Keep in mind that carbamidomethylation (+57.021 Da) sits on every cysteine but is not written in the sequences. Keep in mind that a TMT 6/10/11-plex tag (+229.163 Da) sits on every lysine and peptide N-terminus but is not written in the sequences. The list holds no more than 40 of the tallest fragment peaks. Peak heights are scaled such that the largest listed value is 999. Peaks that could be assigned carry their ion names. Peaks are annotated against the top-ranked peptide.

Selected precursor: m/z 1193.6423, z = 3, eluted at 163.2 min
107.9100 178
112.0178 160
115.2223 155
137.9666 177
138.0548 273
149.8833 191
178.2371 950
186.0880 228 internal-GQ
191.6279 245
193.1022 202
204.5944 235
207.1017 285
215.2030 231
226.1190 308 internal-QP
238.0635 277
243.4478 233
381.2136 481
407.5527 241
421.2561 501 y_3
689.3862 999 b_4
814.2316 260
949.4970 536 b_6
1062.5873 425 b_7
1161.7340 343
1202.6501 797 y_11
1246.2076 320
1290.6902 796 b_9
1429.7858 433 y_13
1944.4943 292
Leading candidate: MLSQPYLLDPSITLGQYVQPQGVSVVDFVR
Match confidence: 0.60
Other possibilities: none in contention
Measured neutral mass: 3577.905 Da

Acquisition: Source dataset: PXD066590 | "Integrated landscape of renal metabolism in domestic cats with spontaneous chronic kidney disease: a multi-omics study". Organism: Felis catus. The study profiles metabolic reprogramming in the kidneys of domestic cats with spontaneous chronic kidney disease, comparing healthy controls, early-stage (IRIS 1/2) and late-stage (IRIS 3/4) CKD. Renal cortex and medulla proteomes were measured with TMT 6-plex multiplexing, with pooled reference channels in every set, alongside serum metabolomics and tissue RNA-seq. Recorded for this sample: material: kidney medulla. The peptides result from digestion with trypsin. The peptides were measured on Orbitrap Fusion Lumos.